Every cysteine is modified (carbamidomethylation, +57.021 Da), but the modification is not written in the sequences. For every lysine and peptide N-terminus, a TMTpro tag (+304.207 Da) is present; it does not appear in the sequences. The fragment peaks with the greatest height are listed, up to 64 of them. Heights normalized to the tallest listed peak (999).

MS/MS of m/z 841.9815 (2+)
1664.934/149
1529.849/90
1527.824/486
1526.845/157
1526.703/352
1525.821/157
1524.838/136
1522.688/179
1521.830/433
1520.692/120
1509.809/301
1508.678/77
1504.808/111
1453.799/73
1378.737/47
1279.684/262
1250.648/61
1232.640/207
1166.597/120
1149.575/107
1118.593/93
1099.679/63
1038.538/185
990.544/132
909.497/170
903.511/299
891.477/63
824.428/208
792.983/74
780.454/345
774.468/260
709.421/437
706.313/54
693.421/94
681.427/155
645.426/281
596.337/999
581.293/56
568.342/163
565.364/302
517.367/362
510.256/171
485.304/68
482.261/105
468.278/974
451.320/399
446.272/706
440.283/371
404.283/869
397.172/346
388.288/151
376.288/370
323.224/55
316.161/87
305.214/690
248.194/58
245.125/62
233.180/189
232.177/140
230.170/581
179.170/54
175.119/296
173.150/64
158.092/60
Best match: VLQEESQNK (prob. 99%)
Elemental formula: C60[13C]14H125N15[15N]4O24
Theoretical neutral mass: 1681.9496 Da
Precursor error: -0.7 ppm
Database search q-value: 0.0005
From protein: Spectrin alpha chain, erythrocytic 1 (SPTA1, P02549)
Position in protein: 1889-1897
Protein's organism: Homo sapiens
Precursor neutral mass: 1681.948 Da
Assigned peaks: tag ion at 305.214, a1 at 376.288, b1 at 404.283, y1 at 451.320, b2 at 517.367, y2 at 565.364, b3 at 645.426, y3 at 693.421, b4 at 774.468, y4 at 780.454, b5 at 903.511, y5 at 909.497, b6 at 990.544, y6 at 1038.538, b7 at 1118.593, y7-NH3 at 1149.575, y7 at 1166.597, b8 at 1232.640, y8 at 1279.684

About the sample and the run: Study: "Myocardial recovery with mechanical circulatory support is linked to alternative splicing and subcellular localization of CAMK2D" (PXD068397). Derived from Homo sapiens. Digest: trypsin. Analysis was carried out on Q Exactive HF-X. These are deconvoluted peaks, so an ion of higher charge, the precursor included, can appear at its 1+ m/z.